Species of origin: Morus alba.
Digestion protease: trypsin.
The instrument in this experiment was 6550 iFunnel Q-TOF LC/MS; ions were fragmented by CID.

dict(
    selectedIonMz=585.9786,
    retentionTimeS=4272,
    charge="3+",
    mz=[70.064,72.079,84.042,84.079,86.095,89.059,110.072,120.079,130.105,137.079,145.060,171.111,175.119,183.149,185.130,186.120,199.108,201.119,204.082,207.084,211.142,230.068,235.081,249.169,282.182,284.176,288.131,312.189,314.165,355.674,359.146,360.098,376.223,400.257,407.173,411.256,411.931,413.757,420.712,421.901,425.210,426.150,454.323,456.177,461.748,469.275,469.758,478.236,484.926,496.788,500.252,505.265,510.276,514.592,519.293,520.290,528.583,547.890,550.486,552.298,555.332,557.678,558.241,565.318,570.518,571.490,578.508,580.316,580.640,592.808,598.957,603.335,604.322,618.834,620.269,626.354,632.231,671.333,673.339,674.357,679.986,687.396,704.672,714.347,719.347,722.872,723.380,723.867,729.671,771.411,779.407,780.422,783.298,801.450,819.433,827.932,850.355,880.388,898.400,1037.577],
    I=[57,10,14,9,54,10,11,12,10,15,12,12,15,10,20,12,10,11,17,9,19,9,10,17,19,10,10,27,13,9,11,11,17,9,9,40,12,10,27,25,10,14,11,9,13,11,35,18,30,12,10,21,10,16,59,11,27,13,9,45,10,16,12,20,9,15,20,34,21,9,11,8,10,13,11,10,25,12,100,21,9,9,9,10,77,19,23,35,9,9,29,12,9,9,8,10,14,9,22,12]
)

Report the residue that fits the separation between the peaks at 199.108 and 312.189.
Peak-to-peak difference 113.081; matches leucine or isoleucine (L/I), residue mass 113.084.

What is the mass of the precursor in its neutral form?
From (m/z − 1.00728) × 3 we get 1754.914 Da.

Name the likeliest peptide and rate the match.
TPLVYLNHVVDGCVAR
Match confidence: 99%

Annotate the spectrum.
673.339 y12++ | 719.347 y7 | 519.293 b9++ | 70.064 imm. P | 86.095 imm. L/I | 552.298 y15+++ | 411.256 b4 | 469.758 b8++ | 779.407 y14++ | 312.189 b3 | 505.265 y5 | 722.872 y13++ | 478.236 y9++ | 376.223 int. LVY | 175.119 y1 | 1037.577 b9 | 171.111 a2 | 110.072 imm. H | 714.347 y13-NH3++ | 199.108 b2 | 72.079 imm. V | 827.932 y15++ | 687.396 b6 | 801.450 b7 | 819.433 y15-NH3++